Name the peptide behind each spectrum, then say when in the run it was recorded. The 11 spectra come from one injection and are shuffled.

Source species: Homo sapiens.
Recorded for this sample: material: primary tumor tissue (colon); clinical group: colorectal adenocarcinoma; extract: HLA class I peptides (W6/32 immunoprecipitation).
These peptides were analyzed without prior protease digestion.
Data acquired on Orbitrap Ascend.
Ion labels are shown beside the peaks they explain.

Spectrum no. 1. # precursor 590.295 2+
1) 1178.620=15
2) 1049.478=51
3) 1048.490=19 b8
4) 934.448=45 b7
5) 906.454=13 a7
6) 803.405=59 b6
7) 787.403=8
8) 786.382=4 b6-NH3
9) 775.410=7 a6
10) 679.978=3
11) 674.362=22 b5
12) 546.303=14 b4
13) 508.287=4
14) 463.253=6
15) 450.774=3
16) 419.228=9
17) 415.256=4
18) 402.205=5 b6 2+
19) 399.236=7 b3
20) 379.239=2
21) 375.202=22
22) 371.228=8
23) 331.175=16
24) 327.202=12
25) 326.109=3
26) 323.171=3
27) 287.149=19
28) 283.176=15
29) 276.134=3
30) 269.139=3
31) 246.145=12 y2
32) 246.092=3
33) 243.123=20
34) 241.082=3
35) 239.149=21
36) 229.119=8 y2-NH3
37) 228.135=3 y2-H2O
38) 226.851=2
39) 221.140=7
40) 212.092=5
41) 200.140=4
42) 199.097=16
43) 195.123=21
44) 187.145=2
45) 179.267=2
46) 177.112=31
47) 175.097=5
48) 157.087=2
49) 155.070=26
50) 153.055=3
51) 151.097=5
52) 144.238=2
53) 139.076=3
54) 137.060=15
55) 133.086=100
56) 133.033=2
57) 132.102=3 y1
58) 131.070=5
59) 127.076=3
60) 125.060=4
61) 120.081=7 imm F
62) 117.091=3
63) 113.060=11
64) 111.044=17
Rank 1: RELFQEMNI
Confidence in the match: 0.99
tR = 91.4 min

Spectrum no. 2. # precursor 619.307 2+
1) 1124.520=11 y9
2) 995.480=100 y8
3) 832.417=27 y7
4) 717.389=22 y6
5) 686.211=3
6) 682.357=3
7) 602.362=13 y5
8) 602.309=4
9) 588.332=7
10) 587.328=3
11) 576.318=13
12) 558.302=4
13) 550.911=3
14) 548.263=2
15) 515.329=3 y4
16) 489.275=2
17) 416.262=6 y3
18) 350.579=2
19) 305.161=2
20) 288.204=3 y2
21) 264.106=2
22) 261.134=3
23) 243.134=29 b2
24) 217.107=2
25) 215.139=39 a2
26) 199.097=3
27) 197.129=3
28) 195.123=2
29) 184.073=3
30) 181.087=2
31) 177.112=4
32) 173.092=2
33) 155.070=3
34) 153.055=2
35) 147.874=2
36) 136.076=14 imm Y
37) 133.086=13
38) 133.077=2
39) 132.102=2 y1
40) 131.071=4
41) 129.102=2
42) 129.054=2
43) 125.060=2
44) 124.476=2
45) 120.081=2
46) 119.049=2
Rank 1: LEYDDSVQRL
Confidence in the match: 0.99
tR = 64.1 min

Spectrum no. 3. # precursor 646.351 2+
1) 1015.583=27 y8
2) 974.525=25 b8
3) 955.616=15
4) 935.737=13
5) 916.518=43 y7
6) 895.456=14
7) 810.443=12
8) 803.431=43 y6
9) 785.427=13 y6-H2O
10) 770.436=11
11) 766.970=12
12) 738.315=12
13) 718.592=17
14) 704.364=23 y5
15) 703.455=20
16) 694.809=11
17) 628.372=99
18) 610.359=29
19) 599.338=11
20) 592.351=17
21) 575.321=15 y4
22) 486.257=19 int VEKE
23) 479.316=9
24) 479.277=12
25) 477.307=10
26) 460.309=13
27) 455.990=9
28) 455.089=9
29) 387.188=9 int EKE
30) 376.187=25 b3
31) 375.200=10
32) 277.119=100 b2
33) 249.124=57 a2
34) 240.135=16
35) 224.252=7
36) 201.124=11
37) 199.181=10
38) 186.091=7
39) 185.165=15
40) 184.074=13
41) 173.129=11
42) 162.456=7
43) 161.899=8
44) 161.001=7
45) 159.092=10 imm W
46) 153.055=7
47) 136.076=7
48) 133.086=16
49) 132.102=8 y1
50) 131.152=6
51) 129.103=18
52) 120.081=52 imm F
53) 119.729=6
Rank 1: FEVLVEKEWL
Confidence in the match: 0.99
tR = 111.2 min

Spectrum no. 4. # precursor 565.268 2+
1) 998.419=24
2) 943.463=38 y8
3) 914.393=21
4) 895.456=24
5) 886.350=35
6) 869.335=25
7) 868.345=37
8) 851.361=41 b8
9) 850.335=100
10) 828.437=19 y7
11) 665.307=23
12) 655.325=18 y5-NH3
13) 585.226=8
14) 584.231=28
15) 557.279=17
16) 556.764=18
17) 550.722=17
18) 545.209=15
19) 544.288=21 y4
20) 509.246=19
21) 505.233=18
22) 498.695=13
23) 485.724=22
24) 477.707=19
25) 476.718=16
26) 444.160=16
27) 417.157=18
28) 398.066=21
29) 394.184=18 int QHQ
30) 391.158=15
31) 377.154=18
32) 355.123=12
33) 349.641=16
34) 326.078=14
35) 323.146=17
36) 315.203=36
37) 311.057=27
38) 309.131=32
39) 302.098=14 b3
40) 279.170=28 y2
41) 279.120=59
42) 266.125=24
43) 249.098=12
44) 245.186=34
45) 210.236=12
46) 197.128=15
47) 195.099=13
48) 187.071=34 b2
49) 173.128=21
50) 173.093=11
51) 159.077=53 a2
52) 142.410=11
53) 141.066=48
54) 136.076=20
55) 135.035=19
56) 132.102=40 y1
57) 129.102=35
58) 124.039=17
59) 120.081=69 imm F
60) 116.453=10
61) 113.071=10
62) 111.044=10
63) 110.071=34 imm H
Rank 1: GEDGVQHQFL
Confidence in the match: 0.99
tR = 60.4 min

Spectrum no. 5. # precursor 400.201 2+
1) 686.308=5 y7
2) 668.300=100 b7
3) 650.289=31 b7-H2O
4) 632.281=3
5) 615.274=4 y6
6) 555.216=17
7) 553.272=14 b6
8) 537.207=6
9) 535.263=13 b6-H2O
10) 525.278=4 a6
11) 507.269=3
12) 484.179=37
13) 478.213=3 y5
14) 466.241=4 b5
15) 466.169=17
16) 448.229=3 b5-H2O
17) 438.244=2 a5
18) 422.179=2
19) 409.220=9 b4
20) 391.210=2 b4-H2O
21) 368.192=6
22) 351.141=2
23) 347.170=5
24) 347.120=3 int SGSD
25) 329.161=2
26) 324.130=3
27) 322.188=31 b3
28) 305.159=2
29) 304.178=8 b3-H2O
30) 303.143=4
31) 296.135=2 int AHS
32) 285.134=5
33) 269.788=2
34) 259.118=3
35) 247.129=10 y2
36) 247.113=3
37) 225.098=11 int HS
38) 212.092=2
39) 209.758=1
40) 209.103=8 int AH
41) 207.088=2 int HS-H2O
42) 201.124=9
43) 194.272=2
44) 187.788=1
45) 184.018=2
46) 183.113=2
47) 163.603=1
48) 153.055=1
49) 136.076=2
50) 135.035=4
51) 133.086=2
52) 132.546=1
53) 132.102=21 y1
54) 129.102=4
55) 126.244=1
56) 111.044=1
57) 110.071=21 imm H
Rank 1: LAHSGSDL
Confidence in the match: 0.99
tR = 23.2 min

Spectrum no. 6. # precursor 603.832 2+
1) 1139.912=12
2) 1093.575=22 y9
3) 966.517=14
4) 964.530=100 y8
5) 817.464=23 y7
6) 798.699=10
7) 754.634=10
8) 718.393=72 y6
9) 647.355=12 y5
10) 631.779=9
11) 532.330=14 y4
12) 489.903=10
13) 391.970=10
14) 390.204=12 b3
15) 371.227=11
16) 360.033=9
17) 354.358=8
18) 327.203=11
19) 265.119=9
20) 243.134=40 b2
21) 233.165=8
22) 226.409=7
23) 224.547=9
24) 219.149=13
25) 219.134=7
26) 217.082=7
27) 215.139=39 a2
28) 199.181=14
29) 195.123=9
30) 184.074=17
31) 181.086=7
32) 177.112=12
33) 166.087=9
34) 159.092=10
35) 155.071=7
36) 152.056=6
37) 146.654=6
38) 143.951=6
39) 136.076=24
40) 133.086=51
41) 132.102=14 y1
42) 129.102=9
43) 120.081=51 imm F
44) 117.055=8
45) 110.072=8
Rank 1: IEFVADRLML
Confidence in the match: 0.99
tR = 110.2 min

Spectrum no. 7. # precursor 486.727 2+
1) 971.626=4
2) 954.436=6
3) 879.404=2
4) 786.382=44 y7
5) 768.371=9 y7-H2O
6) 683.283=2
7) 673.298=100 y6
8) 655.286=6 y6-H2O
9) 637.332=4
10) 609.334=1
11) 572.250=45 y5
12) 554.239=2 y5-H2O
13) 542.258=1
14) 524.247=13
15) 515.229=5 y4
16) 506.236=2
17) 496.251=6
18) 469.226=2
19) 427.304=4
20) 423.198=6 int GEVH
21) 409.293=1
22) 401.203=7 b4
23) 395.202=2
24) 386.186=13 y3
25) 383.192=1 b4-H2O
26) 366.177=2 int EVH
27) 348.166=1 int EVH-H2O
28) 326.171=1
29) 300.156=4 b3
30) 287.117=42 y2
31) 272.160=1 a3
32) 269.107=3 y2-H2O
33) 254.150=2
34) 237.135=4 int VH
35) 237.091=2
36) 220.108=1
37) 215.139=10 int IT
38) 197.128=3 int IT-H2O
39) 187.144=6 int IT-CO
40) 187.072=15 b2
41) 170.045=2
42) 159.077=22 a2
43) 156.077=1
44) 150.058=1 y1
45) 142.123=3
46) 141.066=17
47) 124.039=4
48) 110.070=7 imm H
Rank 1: GEITGEVHM
Confidence in the match: 0.99
tR = 53.8 min

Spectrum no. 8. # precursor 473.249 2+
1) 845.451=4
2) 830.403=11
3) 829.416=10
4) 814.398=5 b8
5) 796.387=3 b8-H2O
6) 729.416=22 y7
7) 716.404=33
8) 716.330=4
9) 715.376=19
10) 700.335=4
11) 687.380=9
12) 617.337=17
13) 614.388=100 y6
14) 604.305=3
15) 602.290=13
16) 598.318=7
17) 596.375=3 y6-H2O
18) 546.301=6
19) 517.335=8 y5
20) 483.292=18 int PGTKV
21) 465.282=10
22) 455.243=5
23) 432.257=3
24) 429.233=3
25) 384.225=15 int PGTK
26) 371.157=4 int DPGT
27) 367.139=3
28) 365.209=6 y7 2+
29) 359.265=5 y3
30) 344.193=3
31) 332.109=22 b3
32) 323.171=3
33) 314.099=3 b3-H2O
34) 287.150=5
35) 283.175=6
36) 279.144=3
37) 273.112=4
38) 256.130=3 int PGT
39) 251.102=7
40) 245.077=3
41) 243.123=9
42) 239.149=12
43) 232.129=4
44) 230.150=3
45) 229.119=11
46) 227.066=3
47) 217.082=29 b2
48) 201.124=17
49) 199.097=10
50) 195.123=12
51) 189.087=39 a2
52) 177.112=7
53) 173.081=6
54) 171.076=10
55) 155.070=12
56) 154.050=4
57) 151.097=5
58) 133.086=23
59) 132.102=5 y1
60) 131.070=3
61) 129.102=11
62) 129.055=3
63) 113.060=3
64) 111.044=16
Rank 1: SEDPGTKVL
Confidence in the match: 0.99
tR = 37.8 min

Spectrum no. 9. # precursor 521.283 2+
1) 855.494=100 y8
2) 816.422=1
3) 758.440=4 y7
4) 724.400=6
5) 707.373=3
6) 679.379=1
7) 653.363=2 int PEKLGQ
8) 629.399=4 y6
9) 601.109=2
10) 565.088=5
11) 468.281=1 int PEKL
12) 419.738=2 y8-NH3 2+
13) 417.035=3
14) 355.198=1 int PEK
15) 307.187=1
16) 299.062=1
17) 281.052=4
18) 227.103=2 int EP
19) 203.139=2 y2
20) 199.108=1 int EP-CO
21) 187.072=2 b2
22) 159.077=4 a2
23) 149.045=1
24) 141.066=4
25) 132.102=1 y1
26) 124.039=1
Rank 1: GEPEKLGQAL
Confidence in the match: 0.99
tR = 52.4 min

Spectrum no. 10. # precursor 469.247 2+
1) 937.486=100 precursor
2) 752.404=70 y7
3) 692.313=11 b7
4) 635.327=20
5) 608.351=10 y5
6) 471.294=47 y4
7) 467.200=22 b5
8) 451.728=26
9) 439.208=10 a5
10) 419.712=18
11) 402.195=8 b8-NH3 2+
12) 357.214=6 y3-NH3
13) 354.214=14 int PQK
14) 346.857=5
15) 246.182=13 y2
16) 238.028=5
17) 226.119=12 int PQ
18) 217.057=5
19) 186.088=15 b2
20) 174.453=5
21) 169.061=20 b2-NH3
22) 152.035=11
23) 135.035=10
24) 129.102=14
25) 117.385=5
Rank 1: GQGSHPQKV
Confidence in the match: 0.99
tR = 9.3 min

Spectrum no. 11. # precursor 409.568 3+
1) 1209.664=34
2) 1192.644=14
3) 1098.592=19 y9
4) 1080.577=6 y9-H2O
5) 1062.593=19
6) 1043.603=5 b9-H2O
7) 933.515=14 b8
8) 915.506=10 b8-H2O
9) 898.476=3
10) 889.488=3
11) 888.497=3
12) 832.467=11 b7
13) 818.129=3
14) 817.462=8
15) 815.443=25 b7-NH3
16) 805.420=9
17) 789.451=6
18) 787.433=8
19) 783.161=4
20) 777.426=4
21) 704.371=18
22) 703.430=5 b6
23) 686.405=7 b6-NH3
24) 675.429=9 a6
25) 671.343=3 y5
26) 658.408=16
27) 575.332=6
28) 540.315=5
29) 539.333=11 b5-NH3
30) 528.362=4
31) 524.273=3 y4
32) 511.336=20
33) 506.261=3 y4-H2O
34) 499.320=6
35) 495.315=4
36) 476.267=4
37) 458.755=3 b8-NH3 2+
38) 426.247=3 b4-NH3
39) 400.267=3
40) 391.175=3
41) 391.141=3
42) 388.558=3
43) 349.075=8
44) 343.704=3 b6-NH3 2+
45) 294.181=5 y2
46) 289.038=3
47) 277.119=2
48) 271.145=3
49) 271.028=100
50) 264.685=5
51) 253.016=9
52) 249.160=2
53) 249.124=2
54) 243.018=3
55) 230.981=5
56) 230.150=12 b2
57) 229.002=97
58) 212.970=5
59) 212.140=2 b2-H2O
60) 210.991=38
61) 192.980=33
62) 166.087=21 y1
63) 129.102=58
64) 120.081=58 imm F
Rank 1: KTRGIFETKF
Confidence in the match: 0.99
tR = 61.0 min